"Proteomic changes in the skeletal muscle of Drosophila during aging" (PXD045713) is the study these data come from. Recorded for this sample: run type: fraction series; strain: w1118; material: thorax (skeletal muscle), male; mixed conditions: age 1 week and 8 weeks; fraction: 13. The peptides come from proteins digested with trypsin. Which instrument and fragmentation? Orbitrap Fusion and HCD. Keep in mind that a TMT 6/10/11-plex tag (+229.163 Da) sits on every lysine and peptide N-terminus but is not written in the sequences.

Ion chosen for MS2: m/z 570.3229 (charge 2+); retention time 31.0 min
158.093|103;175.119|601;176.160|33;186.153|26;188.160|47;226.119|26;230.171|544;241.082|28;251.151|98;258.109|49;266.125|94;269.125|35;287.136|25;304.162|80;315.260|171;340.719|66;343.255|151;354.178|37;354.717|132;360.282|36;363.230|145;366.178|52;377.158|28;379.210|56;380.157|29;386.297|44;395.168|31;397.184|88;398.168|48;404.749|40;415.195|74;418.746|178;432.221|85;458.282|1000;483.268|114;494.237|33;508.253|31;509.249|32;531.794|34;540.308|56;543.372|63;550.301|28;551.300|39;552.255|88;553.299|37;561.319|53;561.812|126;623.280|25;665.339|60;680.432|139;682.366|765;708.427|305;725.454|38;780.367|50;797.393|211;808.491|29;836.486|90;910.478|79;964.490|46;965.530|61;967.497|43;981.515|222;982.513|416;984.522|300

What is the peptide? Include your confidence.
IDLHQER
ID confidence: high

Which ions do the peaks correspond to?
158.093: y1-NH3, 175.119: y1, 230.171: whole tag, 251.151: int(LH), 258.109: int(QE), 266.125: int(HQ), 287.136: y2-NH3, 304.162: y2, 315.260: a1, 343.255: b1, 354.717: b4 2+, 366.178: int(DLH), 377.158: int(HQE-H2O), 379.210: int(LHQ), 395.168: int(HQE), 415.195: y3-NH3, 418.746: b5 2+, 432.221: y3, 458.282: b2, 483.268: b6 2+, 494.237: int(DLHQ), 508.253: int(LHQE), 543.372: a3, 552.255: y4-NH3, 561.319: prec-H2O 2+, 561.812: prec-NH3 2+, 665.339: y5-NH3, 680.432: a4, 682.366: y5, 708.427: b4, 780.367: y6-NH3, 797.393: y6, 808.491: a5, 836.486: b5, 965.530: b6

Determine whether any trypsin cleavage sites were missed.
Zero.

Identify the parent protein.
GTP-binding protein Rheb homolog (Rheb, Q9VND8), residues 120 to 126.